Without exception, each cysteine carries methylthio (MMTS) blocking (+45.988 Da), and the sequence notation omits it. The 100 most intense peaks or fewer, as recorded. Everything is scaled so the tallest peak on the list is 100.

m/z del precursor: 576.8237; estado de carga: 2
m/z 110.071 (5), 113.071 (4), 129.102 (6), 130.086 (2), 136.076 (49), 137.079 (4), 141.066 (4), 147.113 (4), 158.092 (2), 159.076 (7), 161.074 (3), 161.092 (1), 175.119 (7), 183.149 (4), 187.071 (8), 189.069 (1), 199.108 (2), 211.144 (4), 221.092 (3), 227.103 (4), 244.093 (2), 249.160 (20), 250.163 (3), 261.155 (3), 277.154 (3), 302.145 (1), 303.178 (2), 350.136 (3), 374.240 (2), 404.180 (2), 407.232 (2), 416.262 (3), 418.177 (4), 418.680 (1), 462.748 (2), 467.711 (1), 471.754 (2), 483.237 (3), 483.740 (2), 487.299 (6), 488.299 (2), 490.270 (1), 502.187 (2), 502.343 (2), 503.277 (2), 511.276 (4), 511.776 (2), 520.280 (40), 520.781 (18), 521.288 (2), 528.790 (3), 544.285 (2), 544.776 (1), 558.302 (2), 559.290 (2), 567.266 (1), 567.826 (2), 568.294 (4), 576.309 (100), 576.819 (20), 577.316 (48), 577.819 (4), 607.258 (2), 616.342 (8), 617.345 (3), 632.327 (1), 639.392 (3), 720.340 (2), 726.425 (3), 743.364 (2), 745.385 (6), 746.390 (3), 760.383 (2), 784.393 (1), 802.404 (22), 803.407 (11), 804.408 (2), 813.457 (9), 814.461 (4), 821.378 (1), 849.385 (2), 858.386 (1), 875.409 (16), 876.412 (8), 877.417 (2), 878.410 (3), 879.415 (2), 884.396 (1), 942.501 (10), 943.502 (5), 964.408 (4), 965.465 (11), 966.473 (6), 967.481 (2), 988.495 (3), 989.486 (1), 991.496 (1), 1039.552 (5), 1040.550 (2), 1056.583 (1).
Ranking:
1) LPESSHTLLR (confident)
Mods: none
Elemental formula: C50H85N15O16
Calculated mass: 1151.6299 Da
Precursor mass error: +2.6 ppm
Backbone bonds with an ion: 6 of 9
Assignments: imm(H) = 110.071, y1-17 = 158.092, y1 = 175.119, a2 = 183.149, b2 = 211.144, y7(2+) = 407.232, y8-18(2+) = 462.748, y8(2+) = 471.754, y9-18(2+) = 511.276, y9-18(2+)+i = 511.776, y9(2+) = 520.280, y9(2+)+i = 520.781, precursor(2+) = 576.819, y5 = 639.392, y6 = 726.425, y7 = 813.457, y7+i = 814.461, y8 = 942.501, y8+i = 943.502, y9 = 1039.552, y9+i = 1040.550

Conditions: The sample material stems from Rattus norvegicus. Sample details: strain: BXH6 recombinant inbred; material: liver; genotype: wild type. Proteins were cut into peptides with trypsin. Precursors were fragmented using HCD; instrument: Orbitrap Exploris 480.